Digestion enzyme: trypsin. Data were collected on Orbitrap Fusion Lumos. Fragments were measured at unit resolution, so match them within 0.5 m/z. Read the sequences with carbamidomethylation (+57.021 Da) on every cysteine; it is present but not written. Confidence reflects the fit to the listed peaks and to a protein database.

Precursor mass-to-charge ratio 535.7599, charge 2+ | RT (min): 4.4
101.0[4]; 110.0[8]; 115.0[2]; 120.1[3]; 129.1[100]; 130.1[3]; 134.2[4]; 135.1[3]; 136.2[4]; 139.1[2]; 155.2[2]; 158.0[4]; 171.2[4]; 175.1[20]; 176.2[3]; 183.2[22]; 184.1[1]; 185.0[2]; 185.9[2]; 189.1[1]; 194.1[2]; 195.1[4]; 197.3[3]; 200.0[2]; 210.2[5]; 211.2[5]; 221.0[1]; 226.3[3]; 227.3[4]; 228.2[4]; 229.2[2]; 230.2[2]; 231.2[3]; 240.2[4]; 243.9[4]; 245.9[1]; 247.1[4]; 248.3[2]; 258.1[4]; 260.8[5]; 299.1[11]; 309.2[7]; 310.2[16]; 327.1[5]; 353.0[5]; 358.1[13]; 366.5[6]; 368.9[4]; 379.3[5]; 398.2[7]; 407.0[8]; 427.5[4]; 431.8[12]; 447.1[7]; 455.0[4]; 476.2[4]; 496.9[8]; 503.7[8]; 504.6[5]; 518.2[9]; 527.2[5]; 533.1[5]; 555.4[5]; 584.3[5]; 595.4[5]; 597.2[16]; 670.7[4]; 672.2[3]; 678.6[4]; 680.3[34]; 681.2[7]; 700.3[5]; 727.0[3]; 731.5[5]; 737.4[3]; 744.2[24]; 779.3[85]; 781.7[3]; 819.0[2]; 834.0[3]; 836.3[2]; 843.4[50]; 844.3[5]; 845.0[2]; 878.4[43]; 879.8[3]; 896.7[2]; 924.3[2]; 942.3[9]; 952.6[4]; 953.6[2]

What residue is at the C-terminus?
Arginine, symbol R.

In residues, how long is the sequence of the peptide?
Number of residues: 8.

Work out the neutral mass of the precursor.
Neutral mass: 1069.505 Da; formula: (m/z − 1.00728) × 2.

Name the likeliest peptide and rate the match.
KVVFCM[+15.9949]DR (prob. 0.99)

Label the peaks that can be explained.
F immonium at 120.1, y1 at 175.1, b2-18 at 210.2, b2 at 228.2, y4^2 or a3 at 299.1, b3-18 at 309.2, b3-17 at 310.2, y4 at 597.2, y5 at 744.2, y6 at 843.4, y6 iso1 at 844.3, b7-18 at 878.4, y7 at 942.3

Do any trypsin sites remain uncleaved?
Cleavage was missed after K1, for a total of 1.